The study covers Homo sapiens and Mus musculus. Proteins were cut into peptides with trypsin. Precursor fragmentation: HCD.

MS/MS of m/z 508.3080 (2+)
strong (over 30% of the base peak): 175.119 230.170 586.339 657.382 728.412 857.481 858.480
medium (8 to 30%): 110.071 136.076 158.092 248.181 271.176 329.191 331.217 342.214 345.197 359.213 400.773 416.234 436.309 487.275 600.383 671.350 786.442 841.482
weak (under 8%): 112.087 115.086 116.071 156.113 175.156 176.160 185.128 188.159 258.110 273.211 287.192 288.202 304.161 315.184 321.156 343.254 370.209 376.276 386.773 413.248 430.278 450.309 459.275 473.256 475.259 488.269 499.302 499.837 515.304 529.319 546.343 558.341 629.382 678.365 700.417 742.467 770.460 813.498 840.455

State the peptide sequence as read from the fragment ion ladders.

The precursor, m/z 508.3080 with charge state 2+, has neutral mass 1014.601 Da.

The y series goes from the C-terminus, and its starting value is water plus a proton (19.018):
y1 175.119: +156.101 = R
y2 288.202: +113.083 = L/I
y4 430.278: +142.076 = tentatively A + A
y6 600.383: +170.105 = a gap (could be A + V, or G + L/I, in either order)
From the last y ion up to MH+: 415.23 = a gap (could be W, or A + D, or E + G, after taking off the terminal +229.16, in either order)

b series, read from the N-terminus, starting from a proton (1.007):
b1 359.213: +358.206 = E with the terminal +229.16
b2 416.234: +57.021 = G
b3 487.275: +71.041 = A
b4 586.339: +99.064 = V
b5 657.382: +71.043 = A
b6 728.412: +71.030 = A
Whole peptide (MH+, less water) minus the last b ion: 269.19 = a gap (could be L/I + R, in either order)

[+229.1629]-EGAVAALR is the matched peptide, and its calculated mass is 1014.602 Da. Note that the steps do not separate L from I.

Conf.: almost certain
Peaks accounted for: {"112.087": "imm R-NH3", "158.092": "y1-NH3", "175.119": "y1", "185.128": "int. AL", "230.170": "intact tag", "271.176": "y2-NH3", "288.202": "y2", "331.217": "a1", "342.214": "y3-NH3", "359.213": "b1", "413.248": "y4-NH3", "416.234": "b2", "430.278": "y4", "459.275": "a3", "487.275": "b3", "499.302": "p-H2O++", "558.341": "a4", "586.339": "b4", "600.383": "y6", "629.382": "a5", "657.382": "b5", "700.417": "a6", "728.412": "b6"}